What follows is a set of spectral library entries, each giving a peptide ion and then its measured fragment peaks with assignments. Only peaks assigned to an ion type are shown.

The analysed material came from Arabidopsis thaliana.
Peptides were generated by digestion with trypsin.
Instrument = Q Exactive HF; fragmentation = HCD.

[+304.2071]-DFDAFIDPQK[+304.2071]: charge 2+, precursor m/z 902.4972
120.081   11 "immonium F";
213.087   2 "DP internal";
226.118   4 "PQ internal";
305.214   20 "cleaved tag";
420.240   24 "b1";
451.319   54 "y1";
539.315   3 "a2";
562.352   4 "y2-NH3";
567.309   6 "b2";
579.378   6 "y2";
676.430   100 "y3";
682.335   36 "b3";
725.376   3 "a4";
753.372   22 "b4";
791.456   13 "y4";
872.446   10 "a5";
900.440   25 "b5";
904.542   3 "y5";
985.528   2 "a6";
1013.523   8 "b6";
1122.648   2 "y7"
Confidence in the match: 0.99

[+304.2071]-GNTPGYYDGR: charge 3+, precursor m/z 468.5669
112.087   14 "immonium R-NH3";
136.076   100 "immonium Y";
158.092   29 "y1-NH3";
175.119   59 "y1";
215.114   9 "y2-NH3";
232.141   89 "y2";
305.214   93 "cleaved tag";
347.167   12 "y3";
362.236   37 "b1";
448.284   17 "a2";
476.279   62 "b2";
510.231   22 "y4";
549.332   16 "a3";
577.327   23 "b3";
673.294   15 "y5";
730.316   58 "y6";
731.397   14 "b5";
827.368   21 "y7"
Confidence in the match: 0.99

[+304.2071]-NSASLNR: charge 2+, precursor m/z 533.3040
112.087   9 "immonium R-NH3";
157.109   4 "y1-H2O";
158.093   16 "y1-NH3";
175.119   100 "y1";
272.135   7 "y2-NH3";
305.214   8 "cleaved tag";
419.257   4 "b1";
506.290   3 "b2";
577.327   5 "b3";
646.348   4 "b4-H2O";
647.348   4 "y6";
664.359   10 "b4";
777.440   3 "b5"
Confidence in the match: 0.98

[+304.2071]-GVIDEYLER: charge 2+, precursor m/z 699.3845
102.055   24 "immonium E";
112.087   12 "immonium R-NH3";
136.076   56 "immonium Y";
158.092   15 "y1-NH3";
175.119   100 "y1";
304.161   8 "y2";
305.214   25 "cleaved tag";
362.235   15 "b1";
433.308   7 "a2";
461.304   20 "b2";
574.389   12 "b3";
580.308   33 "y4";
689.412   24 "b4";
691.343   10 "y5-H2O";
709.350   84 "y5";
818.458   32 "b5"
Confidence in the match: 0.99

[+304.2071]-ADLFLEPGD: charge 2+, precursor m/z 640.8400
102.055   21 "immonium E";
120.081   47 "immonium F";
191.066   17 "y2";
270.108   5 "y3-H2O";
288.119   100 "y3";
305.214   13 "cleaved tag";
376.251   14 "b1";
491.278   47 "b2";
576.366   5 "a3";
604.361   45 "b3";
723.436   15 "a4";
751.429   61 "b4";
864.514   17 "b5"
Confidence in the match: 0.99